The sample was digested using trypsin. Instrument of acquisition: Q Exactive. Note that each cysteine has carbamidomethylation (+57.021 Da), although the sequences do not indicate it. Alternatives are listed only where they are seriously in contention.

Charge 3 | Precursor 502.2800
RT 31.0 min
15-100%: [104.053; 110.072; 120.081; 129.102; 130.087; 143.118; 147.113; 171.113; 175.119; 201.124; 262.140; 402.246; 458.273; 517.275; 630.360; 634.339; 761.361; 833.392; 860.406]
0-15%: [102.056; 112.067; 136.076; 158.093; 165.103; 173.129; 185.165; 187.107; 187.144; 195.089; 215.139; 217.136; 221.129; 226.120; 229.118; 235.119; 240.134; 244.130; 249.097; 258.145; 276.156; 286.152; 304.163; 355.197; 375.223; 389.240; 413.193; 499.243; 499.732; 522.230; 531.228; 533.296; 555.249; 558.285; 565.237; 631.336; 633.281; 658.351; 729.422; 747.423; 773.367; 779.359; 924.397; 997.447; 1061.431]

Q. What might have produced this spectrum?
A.
- ISDKNVTITGTIDK - almost certain, 99%

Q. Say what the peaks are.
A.
y1: 147.113
y2: 262.140
y3: 375.223
y5: 533.296
y6: 634.339
y7: 747.423
b2: 201.124
b5: 558.285
y1-H2O: 129.102
y1-NH3: 130.087
y2-H2O: 244.130
y5-H2O 2+: 258.145
y7-H2O: 729.422
a2: 173.129